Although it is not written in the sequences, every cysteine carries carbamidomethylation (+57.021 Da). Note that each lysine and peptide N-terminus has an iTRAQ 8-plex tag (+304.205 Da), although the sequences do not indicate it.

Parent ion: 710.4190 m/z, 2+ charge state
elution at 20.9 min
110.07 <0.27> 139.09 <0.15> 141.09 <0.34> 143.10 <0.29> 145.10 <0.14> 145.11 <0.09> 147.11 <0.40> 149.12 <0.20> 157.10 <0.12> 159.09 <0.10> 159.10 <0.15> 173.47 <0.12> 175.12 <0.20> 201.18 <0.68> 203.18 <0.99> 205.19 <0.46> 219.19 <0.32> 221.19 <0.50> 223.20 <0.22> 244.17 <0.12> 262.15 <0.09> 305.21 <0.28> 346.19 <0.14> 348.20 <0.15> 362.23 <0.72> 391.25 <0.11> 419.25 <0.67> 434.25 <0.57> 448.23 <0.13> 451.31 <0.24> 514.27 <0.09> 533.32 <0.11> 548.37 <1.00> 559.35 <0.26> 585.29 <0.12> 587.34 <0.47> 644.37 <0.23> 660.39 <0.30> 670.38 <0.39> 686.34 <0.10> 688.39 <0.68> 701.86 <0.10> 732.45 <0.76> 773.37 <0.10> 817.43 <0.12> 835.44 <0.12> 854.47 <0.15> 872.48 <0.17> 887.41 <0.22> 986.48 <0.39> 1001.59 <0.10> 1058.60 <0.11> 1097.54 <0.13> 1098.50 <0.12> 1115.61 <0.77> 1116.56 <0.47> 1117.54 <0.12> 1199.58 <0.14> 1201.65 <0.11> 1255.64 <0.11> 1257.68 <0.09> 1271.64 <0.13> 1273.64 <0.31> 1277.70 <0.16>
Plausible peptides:
- GGPATPSPK [firm, 99%]
Elemental formula: C49[13C]14H106N16[15N]2O18; Explained intensity: 35%; Cleavages seen: 6 of 8; Order taken from the database: P3-A4, P6-S7
Interpreted peaks: 548.37 -> y2, 732.45 -> y4, 362.23 -> b1, 688.39 -> b5, 419.25 -> b2, 587.34 -> b4, 670.38 -> b5-H2O, 660.39 -> a5, 559.35 -> a4, 451.31 -> y1, 872.48 -> b7, 854.47 -> b7-H2O, 1058.60 -> y8, 391.25 -> a2, 1001.59 -> y7

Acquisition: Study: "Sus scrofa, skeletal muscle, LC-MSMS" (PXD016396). This one is from Sus scrofa domesticus. Sample details: run type: fraction series; strain: Duroc x Landrace x Large White crossbred; material: longissimus dorsi skeletal muscle; multiplexed diets: control (1.31% lysine), lysine deficiency (0.83% lysine), lysine rescue, pooled reference; fraction: 12. Proteolysis was carried out with trypsin. Fragmentation by HCD; spectra measured on Orbitrap Fusion.